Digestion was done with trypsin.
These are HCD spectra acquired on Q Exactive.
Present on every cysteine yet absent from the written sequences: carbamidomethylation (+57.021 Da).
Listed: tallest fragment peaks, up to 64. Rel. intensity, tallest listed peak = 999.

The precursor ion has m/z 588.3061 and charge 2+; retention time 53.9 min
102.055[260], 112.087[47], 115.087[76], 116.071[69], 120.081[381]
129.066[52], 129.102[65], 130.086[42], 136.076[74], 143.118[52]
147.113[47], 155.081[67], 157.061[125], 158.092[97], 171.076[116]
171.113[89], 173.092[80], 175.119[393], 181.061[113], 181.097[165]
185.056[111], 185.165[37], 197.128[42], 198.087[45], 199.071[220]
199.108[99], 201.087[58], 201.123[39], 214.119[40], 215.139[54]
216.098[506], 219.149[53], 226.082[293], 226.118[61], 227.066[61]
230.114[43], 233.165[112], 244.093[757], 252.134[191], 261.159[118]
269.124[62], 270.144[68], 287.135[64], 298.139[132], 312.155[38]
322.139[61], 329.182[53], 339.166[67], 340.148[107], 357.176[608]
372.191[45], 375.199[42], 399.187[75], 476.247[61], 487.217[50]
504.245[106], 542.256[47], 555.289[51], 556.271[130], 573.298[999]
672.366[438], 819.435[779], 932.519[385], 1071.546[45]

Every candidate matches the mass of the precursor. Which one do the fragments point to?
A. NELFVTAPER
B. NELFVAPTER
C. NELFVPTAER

NELFVPTAER (C).

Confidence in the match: 99%
Peak assignments:
immonium E 102.06
immonium R-NH3 112.09
immonium F 120.08
internal TA-H2O 155.08
y1-NH3+ 158.09
internal PT-CO 171.11
internal TA 173.09
y1+ 175.12
internal PT-H2O 181.10
internal VP 197.13
internal PT 199.11
internal AE 201.09
a2+ 216.10
b2-H2O+ 226.08
b2-NH3+ 227.07
internal LF-CO 233.17
b2+ 244.09
internal PTA-H2O 252.13
internal LF 261.16
internal PTA 270.14
y2-NH3+ 287.14
a3+ 329.18
b3-H2O+ 339.17
b3-NH3+ 340.15
b3+ 357.18
y3+ 375.20
internal PTAE 399.19
y4+ 476.25
b4-NH3+ 487.22
b4+ 504.25
y5-H2O+ 555.29
y5-NH3+ 556.27
y5+ 573.30
y6+ 672.37
y7+ 819.44
y8+ 932.52